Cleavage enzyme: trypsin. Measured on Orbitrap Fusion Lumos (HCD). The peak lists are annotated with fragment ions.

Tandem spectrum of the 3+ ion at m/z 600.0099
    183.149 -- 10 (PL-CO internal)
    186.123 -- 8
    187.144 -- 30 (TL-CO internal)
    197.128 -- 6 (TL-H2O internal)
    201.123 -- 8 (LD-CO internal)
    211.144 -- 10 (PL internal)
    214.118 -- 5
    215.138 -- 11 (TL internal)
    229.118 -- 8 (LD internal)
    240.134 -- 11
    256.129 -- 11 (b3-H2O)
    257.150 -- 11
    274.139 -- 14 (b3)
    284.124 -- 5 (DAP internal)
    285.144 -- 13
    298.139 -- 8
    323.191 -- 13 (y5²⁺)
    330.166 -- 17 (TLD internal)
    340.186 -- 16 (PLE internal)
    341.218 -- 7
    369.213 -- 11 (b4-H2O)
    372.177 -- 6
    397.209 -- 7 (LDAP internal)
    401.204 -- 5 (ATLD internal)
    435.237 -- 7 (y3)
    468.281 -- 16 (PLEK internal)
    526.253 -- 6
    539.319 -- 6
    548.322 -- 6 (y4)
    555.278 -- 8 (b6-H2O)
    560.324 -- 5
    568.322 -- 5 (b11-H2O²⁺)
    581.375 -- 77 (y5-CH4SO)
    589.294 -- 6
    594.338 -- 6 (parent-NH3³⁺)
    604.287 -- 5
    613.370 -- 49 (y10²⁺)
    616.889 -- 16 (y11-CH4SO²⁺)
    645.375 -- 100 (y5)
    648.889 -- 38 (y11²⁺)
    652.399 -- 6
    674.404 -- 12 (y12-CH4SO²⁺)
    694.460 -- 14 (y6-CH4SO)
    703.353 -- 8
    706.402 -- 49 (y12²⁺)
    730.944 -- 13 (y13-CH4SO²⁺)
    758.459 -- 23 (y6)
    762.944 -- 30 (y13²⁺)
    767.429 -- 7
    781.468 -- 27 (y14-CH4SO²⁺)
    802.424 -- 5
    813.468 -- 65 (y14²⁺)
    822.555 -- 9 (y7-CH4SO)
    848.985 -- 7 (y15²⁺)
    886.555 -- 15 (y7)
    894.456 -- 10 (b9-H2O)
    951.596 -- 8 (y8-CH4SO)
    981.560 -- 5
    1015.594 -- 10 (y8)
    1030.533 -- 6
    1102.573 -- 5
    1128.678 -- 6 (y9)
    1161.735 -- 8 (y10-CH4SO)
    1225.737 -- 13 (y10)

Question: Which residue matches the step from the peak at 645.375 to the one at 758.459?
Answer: Gap 113.084: leucine or isoleucine (L/I), residue mass 113.084.

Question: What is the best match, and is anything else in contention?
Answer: TATLDAPLEKIPLLM[Oxidation]R
Match probability: 0.99

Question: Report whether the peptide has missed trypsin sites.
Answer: The peptide has 1, after K10.

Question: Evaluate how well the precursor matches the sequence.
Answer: Compared with the calculated m/z (600.0096), the error amounts to +0.5 ppm.

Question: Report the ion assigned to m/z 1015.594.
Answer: At m/z 1015.594 the ion is y8, which denotes the last 8 residues (EKIPLLMR), charge 1+.

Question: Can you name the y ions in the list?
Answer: y3, y4, y5, y6, y7, y8, y9, y10, y11, y12, y13, y14 and y15.